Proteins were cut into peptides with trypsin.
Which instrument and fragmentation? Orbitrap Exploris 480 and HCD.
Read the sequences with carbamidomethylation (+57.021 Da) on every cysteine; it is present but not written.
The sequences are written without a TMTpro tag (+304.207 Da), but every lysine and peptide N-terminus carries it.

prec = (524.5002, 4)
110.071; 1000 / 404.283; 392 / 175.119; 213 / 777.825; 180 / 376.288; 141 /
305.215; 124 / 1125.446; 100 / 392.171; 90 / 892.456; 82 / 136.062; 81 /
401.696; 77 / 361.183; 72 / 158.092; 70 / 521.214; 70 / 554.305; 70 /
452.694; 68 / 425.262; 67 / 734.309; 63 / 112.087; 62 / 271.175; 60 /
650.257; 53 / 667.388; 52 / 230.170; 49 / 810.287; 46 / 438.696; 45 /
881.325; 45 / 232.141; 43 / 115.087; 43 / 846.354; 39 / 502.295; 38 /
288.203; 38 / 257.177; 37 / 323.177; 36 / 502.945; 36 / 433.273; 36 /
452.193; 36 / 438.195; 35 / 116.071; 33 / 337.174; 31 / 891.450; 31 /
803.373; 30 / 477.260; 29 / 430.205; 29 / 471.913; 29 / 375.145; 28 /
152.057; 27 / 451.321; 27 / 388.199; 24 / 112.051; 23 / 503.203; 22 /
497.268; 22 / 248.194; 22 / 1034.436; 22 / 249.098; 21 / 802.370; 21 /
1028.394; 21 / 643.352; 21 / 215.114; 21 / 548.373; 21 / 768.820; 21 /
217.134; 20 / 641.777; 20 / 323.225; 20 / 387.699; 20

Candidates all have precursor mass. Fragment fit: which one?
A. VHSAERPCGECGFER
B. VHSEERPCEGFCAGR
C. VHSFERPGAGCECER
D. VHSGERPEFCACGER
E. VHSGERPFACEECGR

Option E: VHSGERPFACEECGR. Matches among the b and y ions: 6 for A, 7 for B, 9 for C, 10 for D and 15 for E.

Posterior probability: 99%
Interpreted peaks: 110.071: immonium H | 112.087: immonium R-NH3 | 158.092: y1-NH3 | 175.119: y1 | 215.114: y2-NH3 | 232.141: y2 | 271.175: b2++ | 305.215: intact tag | 375.145: y3-NH3 | 376.288: a1 | 392.171: y3 | 404.283: b1 | 430.205: internal-SGER | 477.260: b6-NH3++ | 503.203: y4-H2O | 521.214: y4 | 643.352: b9++ | 650.257: y5 | 667.388: b4-H2O | 734.309: y12++ | 768.820: y13-H2O++ | 777.825: y13++ | 810.287: y6 | 846.354: y14++ | 881.325: y7 | 1028.394: y8 | 1125.446: y9